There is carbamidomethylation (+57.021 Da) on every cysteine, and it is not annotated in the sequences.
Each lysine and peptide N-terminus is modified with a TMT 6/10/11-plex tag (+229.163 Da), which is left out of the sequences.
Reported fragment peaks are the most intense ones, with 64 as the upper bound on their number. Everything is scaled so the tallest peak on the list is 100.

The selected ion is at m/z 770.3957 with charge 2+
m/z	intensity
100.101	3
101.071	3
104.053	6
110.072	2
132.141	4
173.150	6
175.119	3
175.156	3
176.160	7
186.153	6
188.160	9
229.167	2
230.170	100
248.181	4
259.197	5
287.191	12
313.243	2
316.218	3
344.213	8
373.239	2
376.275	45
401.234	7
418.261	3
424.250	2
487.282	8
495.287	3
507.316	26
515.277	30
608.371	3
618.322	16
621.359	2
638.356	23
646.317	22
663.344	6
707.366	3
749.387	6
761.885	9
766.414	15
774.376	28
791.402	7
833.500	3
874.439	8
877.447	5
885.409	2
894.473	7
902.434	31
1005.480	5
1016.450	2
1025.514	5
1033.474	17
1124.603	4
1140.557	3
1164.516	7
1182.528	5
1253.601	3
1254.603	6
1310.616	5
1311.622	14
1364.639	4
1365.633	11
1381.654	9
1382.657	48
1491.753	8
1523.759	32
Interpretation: GGGNMQQMMK (confidence 99%)
PTMs: only the fixed ones | Elemental formula: C57[13C]8H112N16[15N]2O18S3 | Theoretical neutral mass: 1538.7773 Da | Explained intensity: 67% | Cleavages seen: 9 of 9 | Source protein: Nucleoid-associated protein SAV0479 (SAV0479, P67262) | Taxon: Staphylococcus aureus | Precursor neutral mass: 1538.777 Da
Ions assigned: {"101.071": "immonium Q", "104.053": "immonium M", "230.170": "tag ion", "259.197": "a1", "287.191": "b1", "316.218": "a2", "344.213": "b2", "373.239": "a3", "376.275": "y1", "401.234": "b3", "487.282": "a4", "507.316": "y2", "515.277": "b4", "618.322": "a5", "638.356": "y3", "646.317": "b5", "749.387": "y4-NH3", "761.885": "parent-NH3++", "766.414": "y4", "774.376": "b6", "874.439": "a7", "877.447": "y5-NH3", "885.409": "b7-NH3", "894.473": "y5", "902.434": "b7", "1005.480": "a8", "1016.450": "b8-NH3", "1025.514": "y6", "1033.474": "b8", "1164.516": "b9", "1253.601": "y9"}

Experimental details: Sample organism: Staphylococcus aureus. Sample conditions: tmt mix: ticagrelor doses and temperatures (2D thermal proteome profiling). Protein digestion was performed with trypsin. The data come from Q Exactive.